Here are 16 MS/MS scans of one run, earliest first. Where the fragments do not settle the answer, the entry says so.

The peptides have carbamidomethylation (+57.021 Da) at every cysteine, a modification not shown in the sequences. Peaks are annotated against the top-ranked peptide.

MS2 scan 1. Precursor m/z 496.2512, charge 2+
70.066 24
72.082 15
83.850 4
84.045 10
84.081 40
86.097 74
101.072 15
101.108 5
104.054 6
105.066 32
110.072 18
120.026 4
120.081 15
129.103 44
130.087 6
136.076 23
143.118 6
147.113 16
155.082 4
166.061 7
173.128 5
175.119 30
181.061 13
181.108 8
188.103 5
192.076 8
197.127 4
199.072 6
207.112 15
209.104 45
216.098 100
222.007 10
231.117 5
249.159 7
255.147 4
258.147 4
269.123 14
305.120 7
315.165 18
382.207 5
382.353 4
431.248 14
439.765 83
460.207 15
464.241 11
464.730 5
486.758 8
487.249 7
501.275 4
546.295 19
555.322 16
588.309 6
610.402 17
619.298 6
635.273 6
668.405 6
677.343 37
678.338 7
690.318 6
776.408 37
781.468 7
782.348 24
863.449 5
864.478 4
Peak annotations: 72.08 [imm(V)]; 84.05 [imm(Q-NH3)]; 101.07 [imm(Q)]; 104.05 [imm(M)]; 175.12 [y1]; 188.10 [a2]; 199.07 [b2-NH3]; 216.10 [b2]; 258.15 [int(TVG)]; 315.17 [b3]; 487.25 [precursor-H2O²⁺]; 546.30 [y5]; 677.34 [y6]; 776.41 [y7]
First choice: SQVMNTVGR
Probability: 0.50
Neutral mass: 990.488 Da

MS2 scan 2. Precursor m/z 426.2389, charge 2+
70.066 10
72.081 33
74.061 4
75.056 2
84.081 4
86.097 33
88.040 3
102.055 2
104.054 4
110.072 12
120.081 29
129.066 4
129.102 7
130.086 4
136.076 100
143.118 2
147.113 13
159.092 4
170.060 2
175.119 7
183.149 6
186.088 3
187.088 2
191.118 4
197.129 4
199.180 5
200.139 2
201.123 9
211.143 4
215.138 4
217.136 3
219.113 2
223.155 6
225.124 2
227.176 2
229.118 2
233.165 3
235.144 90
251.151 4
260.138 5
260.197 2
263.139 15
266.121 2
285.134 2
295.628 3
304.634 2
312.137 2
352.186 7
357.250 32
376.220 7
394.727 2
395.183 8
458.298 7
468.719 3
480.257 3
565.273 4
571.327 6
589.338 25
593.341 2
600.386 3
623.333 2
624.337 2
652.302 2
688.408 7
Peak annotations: 70.07 [imm(P)]; 72.08 [imm(V)]; 74.06 [imm(T)]; 84.08 [imm(K-NH3)]; 86.10 [imm(L/I)]; 104.05 [imm(M)]; 129.10 [y1-H2O]; 130.09 [y1-NH3]; 136.08 [imm(Y)]; 147.11 [y1]; 183.15 [int(PI-CO)]; 211.14 [int(PI)]; 235.14 [a2]; 260.20 [y2]; 263.14 [b2]; 357.25 [y3]; 458.30 [y4]; 571.33 [y5-H2O]; 589.34 [y5]; 688.41 [y6]
First choice: YVMTPIK
Probability: 0.98
Theoretical neutral mass: 850.4623 Da
Explained intensity: 69%
Bonds covered: 6 of 6
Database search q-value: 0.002
Source protein: Protein Malvolio (PSYICH_LOCUS1651, A0A9P0CGS7)
Neutral mass: 850.463 Da

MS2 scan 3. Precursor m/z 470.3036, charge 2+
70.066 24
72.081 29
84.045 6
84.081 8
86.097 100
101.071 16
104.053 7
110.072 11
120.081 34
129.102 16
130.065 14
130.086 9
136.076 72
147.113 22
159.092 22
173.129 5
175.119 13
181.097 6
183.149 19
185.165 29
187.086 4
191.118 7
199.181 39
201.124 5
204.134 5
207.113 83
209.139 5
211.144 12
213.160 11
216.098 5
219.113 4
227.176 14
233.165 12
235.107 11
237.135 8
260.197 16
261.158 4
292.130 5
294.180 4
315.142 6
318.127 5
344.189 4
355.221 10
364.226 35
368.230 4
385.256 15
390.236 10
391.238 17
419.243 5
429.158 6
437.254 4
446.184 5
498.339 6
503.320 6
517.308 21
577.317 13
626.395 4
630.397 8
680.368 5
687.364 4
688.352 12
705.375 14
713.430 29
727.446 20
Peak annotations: 70.07 [imm(P)]; 84.05 [imm(Q-NH3)]; 86.10 [imm(L/I)]; 101.07 [imm(Q)]; 175.12 [y1]; 199.18 [a2]; 227.18 [b2]; 368.23 [y3-NH3]; 385.26 [y3]; 498.34 [y4]; 626.40 [y5]; 713.43 [y6]
First choice: LLSQIPIR
Probability: 0.85
Theoretical neutral mass: 938.5913 Da
Explained intensity: 27%
Bonds covered: 5 of 7
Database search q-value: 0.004
Source protein: ubiquitinyl hydrolase 1 (PSYICH_LOCUS11380, A0A9P0D6B1)
Neutral mass: 938.593 Da

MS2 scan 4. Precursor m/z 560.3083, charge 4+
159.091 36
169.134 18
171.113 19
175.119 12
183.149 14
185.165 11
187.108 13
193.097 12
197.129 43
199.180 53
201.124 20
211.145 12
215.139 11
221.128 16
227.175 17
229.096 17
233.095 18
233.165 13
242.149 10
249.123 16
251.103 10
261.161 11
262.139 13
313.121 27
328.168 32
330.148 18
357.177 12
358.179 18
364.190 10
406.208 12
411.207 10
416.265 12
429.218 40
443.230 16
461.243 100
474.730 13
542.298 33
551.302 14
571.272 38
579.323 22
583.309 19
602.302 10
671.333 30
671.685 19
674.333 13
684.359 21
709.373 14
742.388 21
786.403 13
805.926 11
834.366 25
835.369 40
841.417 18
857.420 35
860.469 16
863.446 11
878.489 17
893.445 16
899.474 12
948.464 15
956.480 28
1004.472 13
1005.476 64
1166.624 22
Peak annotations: 175.12 [y1]; 199.18 [a2]; 227.18 [b2]; 416.27 [y3]; 429.22 [y6²⁺]; 579.32 [y4]; 583.31 [y14³⁺]; 671.33 [y16³⁺]; 742.39 [y5]; 805.93 [y13²⁺]; 857.42 [y6]; 956.48 [y7]; 1166.62 [y9]
First choice: LLTYHSQTKPLVDYYQIR
Probability: 0.90
Theoretical neutral mass: 2237.1845 Da
Explained intensity: 24%
Bonds covered: 10 of 17
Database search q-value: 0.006
Source protein: Adenylate kinase (Ak2, A0A9P0CNT8)
Neutral mass: 2237.204 Da

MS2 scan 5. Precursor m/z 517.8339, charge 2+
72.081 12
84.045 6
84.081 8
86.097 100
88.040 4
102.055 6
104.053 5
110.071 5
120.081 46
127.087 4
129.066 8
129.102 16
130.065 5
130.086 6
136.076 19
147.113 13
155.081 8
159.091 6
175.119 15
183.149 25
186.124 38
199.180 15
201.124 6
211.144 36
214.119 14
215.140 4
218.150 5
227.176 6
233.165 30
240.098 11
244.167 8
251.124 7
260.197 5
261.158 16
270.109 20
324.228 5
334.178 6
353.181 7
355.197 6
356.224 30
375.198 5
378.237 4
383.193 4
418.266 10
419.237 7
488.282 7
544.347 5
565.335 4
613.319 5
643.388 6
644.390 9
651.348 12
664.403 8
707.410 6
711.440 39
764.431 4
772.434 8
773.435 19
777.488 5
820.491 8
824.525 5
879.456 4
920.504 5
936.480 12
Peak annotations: 72.08 [imm(V)]; 84.08 [imm(K-NH3)]; 86.10 [imm(L/I)]; 129.10 [y1-H2O]; 130.09 [y1-NH3]; 147.11 [y1]; 183.15 [a2]; 211.14 [b2]; 324.23 [b3]; 356.22 [y7²⁺]; 418.27 [y4]; 565.34 [int(PPVTAV)]; 711.44 [y7]; 824.53 [y8]
First choice: LPIPPVTAVK
Probability: 0.55
Neutral mass: 1033.653 Da

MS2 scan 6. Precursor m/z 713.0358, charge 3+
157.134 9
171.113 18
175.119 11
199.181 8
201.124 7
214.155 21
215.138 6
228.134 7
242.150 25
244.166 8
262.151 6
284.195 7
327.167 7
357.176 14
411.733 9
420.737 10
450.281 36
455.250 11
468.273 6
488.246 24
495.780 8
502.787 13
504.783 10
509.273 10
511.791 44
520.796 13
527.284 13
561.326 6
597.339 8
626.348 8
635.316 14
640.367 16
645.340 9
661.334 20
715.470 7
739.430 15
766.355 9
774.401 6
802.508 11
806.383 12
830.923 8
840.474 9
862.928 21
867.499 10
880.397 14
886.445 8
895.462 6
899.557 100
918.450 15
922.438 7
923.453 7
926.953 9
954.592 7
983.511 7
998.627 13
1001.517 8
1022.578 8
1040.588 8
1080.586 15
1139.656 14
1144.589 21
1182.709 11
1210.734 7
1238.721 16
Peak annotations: 175.12 [y1]; 262.15 [y2]; 488.25 [y4]; 626.35 [b6]; 635.32 [y5]; 739.43 [b7]; 766.36 [y6]; 867.50 [b8]; 880.40 [y7]
First choice: KPLAESIQLNYNMFPESR
Probability: 0.75
Other candidates: VAIQLNDTHPAMAIPELM(+15.99)R selected as M+1, 0.15
The fragments do not clearly separate these candidates.
Neutral mass: 2136.086 Da

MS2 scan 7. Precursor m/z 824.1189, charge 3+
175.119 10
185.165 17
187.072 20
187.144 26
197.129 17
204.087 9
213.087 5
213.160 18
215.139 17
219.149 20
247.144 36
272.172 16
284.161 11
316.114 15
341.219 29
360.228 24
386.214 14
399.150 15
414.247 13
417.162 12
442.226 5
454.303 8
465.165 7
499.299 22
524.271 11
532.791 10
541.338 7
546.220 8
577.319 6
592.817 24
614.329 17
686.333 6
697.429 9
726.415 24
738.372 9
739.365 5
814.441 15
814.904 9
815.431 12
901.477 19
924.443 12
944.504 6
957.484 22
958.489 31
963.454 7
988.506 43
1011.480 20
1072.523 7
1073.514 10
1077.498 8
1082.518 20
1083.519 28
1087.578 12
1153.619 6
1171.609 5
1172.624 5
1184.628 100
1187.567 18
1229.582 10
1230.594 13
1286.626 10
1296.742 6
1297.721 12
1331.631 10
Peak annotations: none made
First choice: unidentified
Neutral mass: 2469.335 Da

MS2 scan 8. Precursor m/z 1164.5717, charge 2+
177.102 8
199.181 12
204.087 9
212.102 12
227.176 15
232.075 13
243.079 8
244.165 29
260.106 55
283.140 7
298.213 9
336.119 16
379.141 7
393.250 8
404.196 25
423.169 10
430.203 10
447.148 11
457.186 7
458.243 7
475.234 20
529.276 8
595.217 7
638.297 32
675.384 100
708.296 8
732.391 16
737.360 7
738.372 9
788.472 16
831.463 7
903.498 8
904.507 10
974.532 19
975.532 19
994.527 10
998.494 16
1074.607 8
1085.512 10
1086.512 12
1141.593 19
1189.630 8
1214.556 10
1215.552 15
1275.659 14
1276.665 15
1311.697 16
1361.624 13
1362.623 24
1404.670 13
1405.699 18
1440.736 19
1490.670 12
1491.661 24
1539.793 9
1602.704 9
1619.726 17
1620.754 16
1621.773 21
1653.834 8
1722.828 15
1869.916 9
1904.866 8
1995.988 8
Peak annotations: 177.10 [a2]; 430.20 [b4]; 732.39 [y6]; 831.46 [y7]; 994.53 [y8]; 998.49 [y17²⁺]; 1141.59 [y9]; 1311.70 [y11]; 1440.74 [y12]; 1539.79 [y13]; 1653.83 [y14]; 1995.99 [y17]
First choice: GFQPNMNVEGIFYVNQTLEK
Probability: 0.99
Theoretical neutral mass: 2327.1256 Da
Explained intensity: 15%
Bonds covered: 10 of 19
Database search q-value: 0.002
Source protein: RNA-splicing ligase RtcB homolog (PSYICH_LOCUS1867, A0A9P0CDR0)
Neutral mass: 2327.129 Da

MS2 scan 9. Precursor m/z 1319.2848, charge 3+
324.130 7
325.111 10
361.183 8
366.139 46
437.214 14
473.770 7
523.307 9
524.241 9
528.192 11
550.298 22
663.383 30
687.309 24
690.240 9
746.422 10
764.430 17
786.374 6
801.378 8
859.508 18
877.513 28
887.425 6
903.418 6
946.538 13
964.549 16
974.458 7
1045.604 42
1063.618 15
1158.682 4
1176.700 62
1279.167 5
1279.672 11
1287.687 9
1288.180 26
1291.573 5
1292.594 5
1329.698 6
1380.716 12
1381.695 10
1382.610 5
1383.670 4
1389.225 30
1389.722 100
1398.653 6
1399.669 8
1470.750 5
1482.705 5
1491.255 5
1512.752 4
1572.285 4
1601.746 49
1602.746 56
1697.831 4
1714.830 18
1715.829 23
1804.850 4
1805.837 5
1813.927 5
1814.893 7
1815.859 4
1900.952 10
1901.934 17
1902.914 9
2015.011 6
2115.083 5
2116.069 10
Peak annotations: none made
First choice: not identified
Neutral mass: 3954.833 Da

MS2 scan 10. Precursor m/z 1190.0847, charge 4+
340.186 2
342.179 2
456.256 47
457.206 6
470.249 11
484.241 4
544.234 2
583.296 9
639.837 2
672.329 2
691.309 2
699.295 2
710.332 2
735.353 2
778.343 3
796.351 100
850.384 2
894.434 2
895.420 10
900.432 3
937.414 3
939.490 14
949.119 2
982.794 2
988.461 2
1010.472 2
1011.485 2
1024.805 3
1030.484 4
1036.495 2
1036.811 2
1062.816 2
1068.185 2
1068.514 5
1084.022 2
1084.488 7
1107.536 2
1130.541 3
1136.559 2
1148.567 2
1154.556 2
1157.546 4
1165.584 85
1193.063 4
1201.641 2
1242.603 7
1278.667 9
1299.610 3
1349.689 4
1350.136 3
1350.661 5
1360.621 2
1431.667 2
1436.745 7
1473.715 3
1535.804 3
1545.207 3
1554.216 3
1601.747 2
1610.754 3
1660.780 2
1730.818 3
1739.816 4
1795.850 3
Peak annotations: none made
First choice: no reliable match
Neutral mass: 4756.310 Da

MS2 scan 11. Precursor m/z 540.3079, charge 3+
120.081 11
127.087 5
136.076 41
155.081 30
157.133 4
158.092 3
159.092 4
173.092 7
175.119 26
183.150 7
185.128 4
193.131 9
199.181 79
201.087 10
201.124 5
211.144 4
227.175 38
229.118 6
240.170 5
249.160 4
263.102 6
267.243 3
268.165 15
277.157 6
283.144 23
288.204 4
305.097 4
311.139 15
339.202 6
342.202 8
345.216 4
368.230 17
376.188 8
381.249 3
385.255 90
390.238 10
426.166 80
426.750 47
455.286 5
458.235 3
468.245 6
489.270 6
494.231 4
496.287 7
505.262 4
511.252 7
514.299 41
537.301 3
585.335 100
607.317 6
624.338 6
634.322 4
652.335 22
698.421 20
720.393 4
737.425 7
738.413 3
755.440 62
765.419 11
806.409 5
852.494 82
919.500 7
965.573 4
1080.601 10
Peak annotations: none made
First choice: none found
Neutral mass: 1617.902 Da

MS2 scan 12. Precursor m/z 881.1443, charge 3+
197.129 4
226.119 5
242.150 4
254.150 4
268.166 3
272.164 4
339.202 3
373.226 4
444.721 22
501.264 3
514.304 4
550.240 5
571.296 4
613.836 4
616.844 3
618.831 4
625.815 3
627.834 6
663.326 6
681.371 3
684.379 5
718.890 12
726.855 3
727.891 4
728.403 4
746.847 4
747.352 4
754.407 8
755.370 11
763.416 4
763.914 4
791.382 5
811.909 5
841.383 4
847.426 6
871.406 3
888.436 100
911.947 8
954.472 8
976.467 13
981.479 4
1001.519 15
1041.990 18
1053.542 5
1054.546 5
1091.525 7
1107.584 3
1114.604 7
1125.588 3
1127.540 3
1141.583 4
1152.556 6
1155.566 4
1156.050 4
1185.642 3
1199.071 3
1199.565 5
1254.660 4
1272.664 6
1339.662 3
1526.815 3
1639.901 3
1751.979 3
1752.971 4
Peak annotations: none made
First choice: no peptide assigned
Neutral mass: 2640.411 Da

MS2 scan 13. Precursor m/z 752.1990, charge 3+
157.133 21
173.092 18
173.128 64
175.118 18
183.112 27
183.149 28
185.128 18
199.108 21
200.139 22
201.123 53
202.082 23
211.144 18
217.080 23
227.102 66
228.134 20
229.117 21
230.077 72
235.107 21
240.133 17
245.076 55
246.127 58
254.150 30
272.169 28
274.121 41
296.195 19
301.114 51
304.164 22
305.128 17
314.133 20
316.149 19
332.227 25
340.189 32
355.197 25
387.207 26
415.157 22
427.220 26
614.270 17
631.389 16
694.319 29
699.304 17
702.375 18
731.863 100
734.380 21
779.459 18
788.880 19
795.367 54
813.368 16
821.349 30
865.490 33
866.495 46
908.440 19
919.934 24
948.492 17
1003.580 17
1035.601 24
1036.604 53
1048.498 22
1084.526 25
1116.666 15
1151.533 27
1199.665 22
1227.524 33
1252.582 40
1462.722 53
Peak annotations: none made
First choice: unidentified
Neutral mass: 2253.575 Da

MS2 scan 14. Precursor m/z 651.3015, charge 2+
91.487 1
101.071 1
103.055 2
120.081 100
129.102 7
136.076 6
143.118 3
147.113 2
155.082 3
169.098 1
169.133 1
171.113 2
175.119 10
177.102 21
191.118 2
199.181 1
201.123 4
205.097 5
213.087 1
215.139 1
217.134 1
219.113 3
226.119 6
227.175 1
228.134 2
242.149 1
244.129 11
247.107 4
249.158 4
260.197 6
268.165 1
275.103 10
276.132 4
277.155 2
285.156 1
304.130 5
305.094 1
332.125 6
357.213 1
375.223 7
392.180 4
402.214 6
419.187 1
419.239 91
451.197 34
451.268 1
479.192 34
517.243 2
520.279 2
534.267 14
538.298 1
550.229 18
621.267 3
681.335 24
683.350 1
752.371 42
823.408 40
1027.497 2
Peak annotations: none made
First choice: no reliable match
Neutral mass: 1300.588 Da

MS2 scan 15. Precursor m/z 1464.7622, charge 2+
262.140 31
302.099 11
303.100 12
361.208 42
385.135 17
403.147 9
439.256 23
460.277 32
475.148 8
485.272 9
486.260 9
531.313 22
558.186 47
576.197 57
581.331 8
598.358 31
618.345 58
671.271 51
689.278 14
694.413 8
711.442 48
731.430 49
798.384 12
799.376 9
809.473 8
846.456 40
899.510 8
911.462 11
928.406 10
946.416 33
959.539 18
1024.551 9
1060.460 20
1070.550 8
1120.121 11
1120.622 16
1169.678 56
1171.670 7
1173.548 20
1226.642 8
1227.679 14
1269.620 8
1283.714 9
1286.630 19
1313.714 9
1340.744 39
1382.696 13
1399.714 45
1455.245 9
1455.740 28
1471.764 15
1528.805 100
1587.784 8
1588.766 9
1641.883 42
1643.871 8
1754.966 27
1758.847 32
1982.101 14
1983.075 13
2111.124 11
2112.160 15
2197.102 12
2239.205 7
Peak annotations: none made
First choice: not identified
Neutral mass: 2927.510 Da

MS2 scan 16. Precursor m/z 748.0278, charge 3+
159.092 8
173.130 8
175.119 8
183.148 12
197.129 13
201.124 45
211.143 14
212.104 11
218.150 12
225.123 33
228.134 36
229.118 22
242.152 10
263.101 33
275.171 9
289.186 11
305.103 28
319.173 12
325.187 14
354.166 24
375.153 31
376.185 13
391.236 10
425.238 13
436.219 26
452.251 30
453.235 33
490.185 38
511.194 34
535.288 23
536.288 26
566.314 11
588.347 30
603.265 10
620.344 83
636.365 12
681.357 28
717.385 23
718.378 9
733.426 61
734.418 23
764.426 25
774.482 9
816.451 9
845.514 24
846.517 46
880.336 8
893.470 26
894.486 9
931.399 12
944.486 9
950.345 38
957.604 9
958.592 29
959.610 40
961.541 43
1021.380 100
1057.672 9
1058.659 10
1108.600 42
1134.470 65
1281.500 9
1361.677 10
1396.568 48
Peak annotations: 197.13 [a2]; 225.12 [b2]; 376.19 [int(LFD)]; 391.24 [y3]; 511.19 [b9²⁺]; 620.34 [y5]; 733.43 [y6]; 846.52 [y7]; 950.35 [b8]; 961.54 [y8]; 1021.38 [b9]; 1108.60 [y9]; 1134.47 [b10]; 1396.57 [b12]
First choice: (-17.03)-QLDDEDHNALFDLITQMLK
Probability: 0.99
Theoretical neutral mass: 2241.0623 Da
Explained intensity: 40%
Bonds covered: 9 of 18
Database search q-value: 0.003
Source protein: dual-specificity kinase (PSYICH_LOCUS4684, A0A9P0CNV0)
Neutral mass: 2241.062 Da

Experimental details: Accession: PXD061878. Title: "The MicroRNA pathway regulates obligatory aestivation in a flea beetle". organism=Psylliodes chrysocephalus. The study asks whether the microRNA pathway regulates obligatory summer dormancy (aestivation) in the cabbage stem flea beetle. Female adults fed dsRNA against Dicer-1 and Drosha, or control dsRNA against GFP, were sampled before aestivation (5 days) and during aestivation (15 days), with controls also at 30 days. Whole-body proteomes were compared by label-free quantification. Experimental condition: material: whole body, adult females (pool of 4). The proteins had been digested by trypsin. The mass spectrometer used was Q Exactive, with HCD as the fragmentation method.